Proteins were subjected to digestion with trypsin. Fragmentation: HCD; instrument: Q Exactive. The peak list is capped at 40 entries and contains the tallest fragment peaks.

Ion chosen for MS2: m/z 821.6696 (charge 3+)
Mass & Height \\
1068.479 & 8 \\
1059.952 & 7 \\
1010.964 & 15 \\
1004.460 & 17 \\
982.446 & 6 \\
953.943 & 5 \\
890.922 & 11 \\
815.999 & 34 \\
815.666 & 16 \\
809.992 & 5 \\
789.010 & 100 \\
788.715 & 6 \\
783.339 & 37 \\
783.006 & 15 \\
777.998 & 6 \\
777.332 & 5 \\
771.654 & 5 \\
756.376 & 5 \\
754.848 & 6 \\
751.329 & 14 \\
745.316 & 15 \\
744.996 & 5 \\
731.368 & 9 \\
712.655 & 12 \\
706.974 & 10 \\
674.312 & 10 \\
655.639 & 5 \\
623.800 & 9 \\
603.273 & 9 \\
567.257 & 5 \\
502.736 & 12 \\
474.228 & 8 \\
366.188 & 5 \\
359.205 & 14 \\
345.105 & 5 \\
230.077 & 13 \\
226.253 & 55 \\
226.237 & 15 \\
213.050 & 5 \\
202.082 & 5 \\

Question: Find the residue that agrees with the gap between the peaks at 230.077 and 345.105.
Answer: The separation is 115.028, consistent with aspartate (D) at residue mass 115.027.

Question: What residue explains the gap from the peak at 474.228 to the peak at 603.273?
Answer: Gap 129.045: glutamate (E), residue mass 129.043.

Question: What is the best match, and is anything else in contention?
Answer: NDDGGGS(ph)GSKFDLEGSEKEDSPR (0.90) / NDDGGGSGS(ph)KFDLEGSEKEDSPR (0.05)

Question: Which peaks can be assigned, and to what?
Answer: 359.205 (y3 +SPR); 474.228 (y4 +D); 603.273 (y5 +E); 731.368 (y6 +K); 366.188 (y6^2); 1004.460 (y9 +GSE); 502.736 (y9^2); 567.257 (y10^2 +E); 623.800 (y11^2 +L); 754.848 (y13^2 +FD); 890.922 (y16^2 +GSK); 1059.952 (y20^2); 706.974 (y20^3); 745.316 (y21^3 +D); 230.077 (b2 +ND); 345.105 (b3 +D); 953.943 (y18-H3PO4^2); 982.446 (y19-H3PO4^2); 1010.964 (y20-H3PO4^2); 1068.479 (y21-H3PO4^2); 213.050 (b2-NH3); 202.082 (a2); 789.010 (precursor-H3PO4^3); 815.666 (precursor-H2O^3); 815.999 (precursor-NH3^3)